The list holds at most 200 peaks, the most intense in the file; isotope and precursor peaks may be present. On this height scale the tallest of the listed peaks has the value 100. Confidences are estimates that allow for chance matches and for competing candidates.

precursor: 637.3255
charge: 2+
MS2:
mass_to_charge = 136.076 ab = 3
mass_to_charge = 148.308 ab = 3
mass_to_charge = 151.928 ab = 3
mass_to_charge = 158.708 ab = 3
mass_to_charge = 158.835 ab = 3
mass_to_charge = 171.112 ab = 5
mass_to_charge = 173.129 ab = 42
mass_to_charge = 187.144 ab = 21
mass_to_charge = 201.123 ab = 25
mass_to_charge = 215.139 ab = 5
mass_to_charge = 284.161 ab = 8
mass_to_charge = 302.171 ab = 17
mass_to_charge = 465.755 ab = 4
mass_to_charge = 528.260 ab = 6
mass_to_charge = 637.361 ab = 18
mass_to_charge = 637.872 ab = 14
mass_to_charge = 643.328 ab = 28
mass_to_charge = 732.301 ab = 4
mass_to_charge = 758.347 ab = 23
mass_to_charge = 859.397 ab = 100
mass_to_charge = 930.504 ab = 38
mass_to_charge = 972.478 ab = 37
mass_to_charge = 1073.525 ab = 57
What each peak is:
758.347  y6
859.397  y7 +T
972.478  y8 +L
1073.525  y9 +T
201.123  b2 +SL
302.171  b3 +T
528.260  y9-H2O 2+
284.161  b3-H2O
173.129  a2
187.144  internal-LT-CO
215.139  internal-LT
136.076  immonium Y
Peptide call: SLTLTDSAYFR
Probability: 0.99
Alternatives: none close
Modifications: none | Theoretical neutral mass: 1272.6350 Da | Mass error: +1.1 ppm | Bond coverage: 4 of 10 | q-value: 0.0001 | Neutral mass: 1272.636 Da | Order not shown by the fragments: S1-L2, D6-R11

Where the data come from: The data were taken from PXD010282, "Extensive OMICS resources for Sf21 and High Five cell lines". The study's record names Spodoptera frugiperda and Trichoplusia ni. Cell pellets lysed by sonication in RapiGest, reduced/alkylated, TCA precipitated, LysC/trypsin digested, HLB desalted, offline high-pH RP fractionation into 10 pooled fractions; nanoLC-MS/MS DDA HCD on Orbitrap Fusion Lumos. Conditions of this sample: strain: High Five; material: cells; extract: tryptic peptides, high pH reversed-phase prefractionated; method: MaxQuant Andromeda peak list, HCD FTMS. Protein cleavage by trypsin. Note that fragments of known charge are reported as if singly charged.